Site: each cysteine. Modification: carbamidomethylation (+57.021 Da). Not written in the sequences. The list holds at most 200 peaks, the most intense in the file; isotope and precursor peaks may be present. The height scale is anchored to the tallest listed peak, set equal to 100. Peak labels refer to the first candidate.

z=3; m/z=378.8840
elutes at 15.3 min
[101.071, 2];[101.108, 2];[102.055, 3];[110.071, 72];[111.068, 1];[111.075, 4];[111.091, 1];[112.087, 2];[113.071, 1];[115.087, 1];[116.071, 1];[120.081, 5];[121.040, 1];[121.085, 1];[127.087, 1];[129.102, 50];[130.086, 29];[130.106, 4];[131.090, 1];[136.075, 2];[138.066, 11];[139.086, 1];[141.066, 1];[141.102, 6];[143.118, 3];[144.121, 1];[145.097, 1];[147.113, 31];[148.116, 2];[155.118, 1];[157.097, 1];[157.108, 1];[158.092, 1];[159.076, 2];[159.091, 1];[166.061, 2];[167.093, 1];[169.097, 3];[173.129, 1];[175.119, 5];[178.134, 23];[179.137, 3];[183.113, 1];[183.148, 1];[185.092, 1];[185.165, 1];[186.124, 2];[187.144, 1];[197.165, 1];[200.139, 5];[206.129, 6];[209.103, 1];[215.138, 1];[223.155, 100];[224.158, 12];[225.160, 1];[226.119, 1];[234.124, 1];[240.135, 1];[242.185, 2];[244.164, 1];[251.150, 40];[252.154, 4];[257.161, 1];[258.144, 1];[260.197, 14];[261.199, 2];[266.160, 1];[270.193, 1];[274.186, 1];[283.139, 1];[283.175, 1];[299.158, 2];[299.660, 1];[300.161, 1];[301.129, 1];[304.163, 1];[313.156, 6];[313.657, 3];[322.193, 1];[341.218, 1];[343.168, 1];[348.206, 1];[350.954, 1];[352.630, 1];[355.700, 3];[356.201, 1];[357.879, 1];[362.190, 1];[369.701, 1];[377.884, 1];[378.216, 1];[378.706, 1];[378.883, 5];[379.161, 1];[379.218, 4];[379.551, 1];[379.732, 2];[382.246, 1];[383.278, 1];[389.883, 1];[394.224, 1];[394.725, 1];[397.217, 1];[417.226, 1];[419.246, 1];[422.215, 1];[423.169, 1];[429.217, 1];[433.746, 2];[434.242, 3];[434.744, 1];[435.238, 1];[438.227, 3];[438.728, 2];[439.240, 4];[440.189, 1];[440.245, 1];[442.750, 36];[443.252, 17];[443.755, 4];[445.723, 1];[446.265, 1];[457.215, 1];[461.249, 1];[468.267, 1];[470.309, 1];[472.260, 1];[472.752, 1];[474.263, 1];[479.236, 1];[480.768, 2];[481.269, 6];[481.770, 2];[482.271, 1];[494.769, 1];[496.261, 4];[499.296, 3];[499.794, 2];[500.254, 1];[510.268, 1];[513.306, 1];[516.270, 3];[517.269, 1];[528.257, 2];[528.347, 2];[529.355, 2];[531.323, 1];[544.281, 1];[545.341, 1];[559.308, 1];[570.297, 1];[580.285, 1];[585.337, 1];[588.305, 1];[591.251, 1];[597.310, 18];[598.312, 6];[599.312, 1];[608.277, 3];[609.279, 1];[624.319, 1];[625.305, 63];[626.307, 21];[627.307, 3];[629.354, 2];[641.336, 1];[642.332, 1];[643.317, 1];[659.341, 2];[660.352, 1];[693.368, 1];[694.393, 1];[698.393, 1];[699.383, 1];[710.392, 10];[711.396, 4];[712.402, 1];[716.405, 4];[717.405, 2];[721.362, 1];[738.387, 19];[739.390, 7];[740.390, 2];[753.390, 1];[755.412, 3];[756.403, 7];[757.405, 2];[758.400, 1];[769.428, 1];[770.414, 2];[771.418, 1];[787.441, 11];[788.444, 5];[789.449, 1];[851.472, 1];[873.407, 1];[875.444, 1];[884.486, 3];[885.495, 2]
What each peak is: 147.113 -> y1 +K, 260.197 -> y2 +I, 446.265 -> y4 +GE, 716.405 -> y6 +NR, 787.441 -> y7 +A, 394.224 -> y7 2+, 884.486 -> y8 +P, 442.750 -> y8 2+, 499.296 -> y9 2+ +I, 251.150 -> b2 +HI, 348.206 -> b3 +P, 875.444 -> b8, 438.227 -> b8 2+, 494.769 -> b9 2+ +I, 129.102 -> y1-H2O, 130.086 -> y1-NH3, 242.185 -> y2-H2O, 585.337 -> y5-NH3, 698.393 -> y6-H2O, 699.383 -> y6-NH3, 769.428 -> y7-H2O, 770.414 -> y7-NH3, 433.746 -> y8-H2O 2+, 434.242 -> y8-NH3 2+, 223.155 -> a2, 378.883 -> precursor 3+, 141.102 -> int. PA-CO, 169.097 -> int. PA, 283.139 -> int. PAN, 439.240 -> int. PANR, 457.215 -> int. NRGE, 496.261 -> int. PANRG, 625.305 -> int. PANRGE, 101.108 -> imm K, 102.055 -> imm E, 110.071 -> imm H, 112.087 -> imm R-NH3, 111.075 -> imm H isotope, 130.106 -> y1-H2O isotope, 131.090 -> y1-NH3 isotope, 148.116 -> y1 isotope, 224.158 -> a2 isotope, 225.160 -> a2 2nd isotope, 252.154 -> b2 isotope, 261.199 -> y2 isotope, 379.218 -> precursor 3+ isotope, 379.551 -> precursor 3+ 2nd isotope, 394.725 -> y7 2+ isotope, 434.744 -> y8-NH3 2+ isotope, 438.728 -> b8 2+ isotope, 440.245 -> int. PANR isotope, 443.252 -> y8 2+ isotope, 443.755 -> y8 2+ 2nd isotope, 499.794 -> y9 2+ isotope, 626.307 -> int. PANRGE isotope, 627.307 -> int. PANRGE 2nd isotope, 717.405 -> y6 isotope, 771.418 -> y7-NH3 isotope, 788.444 -> y7 isotope, 789.449 -> y7 2nd isotope, 885.495 -> y8 isotope
Candidates: {"HIPANRGEIK": "high"}
Mods: none
Formula: C49H83N17O14
Precursor error: -0.3 ppm
Explained intensity: 69%
Cleavages seen: 7 of 9
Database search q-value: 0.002
Protein: La-related protein 1 (LARP1, Q6PKG0)
Position in protein: 280-289
Observed mass: 1133.630 Da
Residues the ladder does not order: N5-R6, G7-E8

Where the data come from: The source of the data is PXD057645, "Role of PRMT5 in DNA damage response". Taxonomy: Homo sapiens. The sample: treatment: untreated. The protease used was trypsin. Recorded with HCD fragmentation (instrument: Orbitrap Exploris 240).